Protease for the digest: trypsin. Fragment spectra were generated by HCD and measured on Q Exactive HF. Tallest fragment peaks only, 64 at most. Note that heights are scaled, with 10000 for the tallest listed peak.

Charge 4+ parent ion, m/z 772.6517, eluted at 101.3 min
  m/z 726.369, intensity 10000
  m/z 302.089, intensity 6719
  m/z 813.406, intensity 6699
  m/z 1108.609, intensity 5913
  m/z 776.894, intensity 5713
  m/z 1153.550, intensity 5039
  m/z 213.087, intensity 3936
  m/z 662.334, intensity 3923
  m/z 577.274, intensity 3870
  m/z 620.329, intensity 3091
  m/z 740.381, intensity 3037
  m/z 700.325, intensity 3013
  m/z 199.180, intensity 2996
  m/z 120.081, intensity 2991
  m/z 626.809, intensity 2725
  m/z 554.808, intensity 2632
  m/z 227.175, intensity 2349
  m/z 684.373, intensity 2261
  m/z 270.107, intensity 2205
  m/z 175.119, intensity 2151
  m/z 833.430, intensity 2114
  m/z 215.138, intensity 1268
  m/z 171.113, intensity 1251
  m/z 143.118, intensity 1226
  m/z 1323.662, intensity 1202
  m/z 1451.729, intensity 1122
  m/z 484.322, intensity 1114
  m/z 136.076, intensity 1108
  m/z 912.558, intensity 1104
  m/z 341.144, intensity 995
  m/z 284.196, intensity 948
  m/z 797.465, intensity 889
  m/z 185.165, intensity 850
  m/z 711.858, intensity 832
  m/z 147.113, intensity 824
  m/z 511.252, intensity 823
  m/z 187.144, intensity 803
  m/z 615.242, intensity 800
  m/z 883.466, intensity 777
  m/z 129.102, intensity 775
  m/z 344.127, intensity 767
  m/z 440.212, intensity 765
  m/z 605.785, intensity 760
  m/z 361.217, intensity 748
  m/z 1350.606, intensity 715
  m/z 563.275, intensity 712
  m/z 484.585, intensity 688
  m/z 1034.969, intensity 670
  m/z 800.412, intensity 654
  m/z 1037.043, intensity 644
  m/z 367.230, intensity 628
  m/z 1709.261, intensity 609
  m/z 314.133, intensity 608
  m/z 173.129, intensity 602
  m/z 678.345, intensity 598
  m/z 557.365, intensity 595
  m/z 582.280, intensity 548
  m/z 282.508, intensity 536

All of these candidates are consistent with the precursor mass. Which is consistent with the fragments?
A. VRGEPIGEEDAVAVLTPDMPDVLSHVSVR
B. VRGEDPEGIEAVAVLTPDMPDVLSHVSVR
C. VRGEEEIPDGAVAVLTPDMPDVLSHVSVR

C
Matched b and y ions by option: 18 for A, 18 for B and 20 for C.

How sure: confident
Peaks accounted for:
b2-NH3(2+): 120.081
internal-AV-CO: 143.118
internal-AV: 171.113
y1: 175.119
internal-LT-CO: 187.144
internal-PD: 213.087
internal-LT: 215.138
internal-PDG: 270.107
internal-AVL: 284.196
internal-TPD: 314.133
internal-PDGA: 341.144
internal-PDM: 344.127
y3: 361.217
internal-PDGAV: 440.212
y13(3+): 484.585
internal-PDGAVA: 511.252
y10(2+): 554.808
b11(2+): 577.274
y11(2+): 620.329
b12(2+): 626.809
b13(2+): 662.334
y6: 684.373
b6: 700.325
b14(2+): 711.858
y13(2+): 726.369
y14(2+): 776.894
y7: 797.465
b7: 813.406
y15(2+): 833.430
y10: 1108.609
b11: 1153.550
b13: 1323.662
y13: 1451.729